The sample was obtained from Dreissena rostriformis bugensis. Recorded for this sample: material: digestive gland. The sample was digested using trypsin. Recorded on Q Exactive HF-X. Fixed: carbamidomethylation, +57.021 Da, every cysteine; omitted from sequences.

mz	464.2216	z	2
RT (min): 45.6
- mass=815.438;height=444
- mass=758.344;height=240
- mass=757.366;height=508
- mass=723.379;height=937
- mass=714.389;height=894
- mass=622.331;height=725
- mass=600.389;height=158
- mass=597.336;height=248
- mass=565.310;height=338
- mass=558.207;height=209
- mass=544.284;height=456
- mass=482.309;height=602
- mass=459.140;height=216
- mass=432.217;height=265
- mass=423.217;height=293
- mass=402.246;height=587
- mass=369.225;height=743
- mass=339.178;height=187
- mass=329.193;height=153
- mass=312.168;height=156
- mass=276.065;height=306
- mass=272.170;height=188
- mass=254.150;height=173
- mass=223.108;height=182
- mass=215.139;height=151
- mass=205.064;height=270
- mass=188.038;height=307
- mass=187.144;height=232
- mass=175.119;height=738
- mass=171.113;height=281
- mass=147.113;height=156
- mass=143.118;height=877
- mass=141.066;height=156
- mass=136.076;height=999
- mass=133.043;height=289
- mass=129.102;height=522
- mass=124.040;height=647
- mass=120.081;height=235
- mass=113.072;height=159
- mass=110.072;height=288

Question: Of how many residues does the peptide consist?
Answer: Its length is 9 residues.

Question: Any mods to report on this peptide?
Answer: Yes. To report: oxidation on M2.

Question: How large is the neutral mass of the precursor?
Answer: 926.429 Da, found by subtracting 1.00728 from the m/z and multiplying the difference by 2.

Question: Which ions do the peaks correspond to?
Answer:
m/z 136.076: imm. Y
m/z 723.379: y(7)
m/z 175.119: y(1)
m/z 622.331: y(6)
m/z 402.246: y(4)
m/z 565.310: y(5)
m/z 205.064: b(2)
m/z 141.066: b(2)-CH4SO

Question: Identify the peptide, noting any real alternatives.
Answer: GM[Oxidation]TGYGAVR [very high, 99%]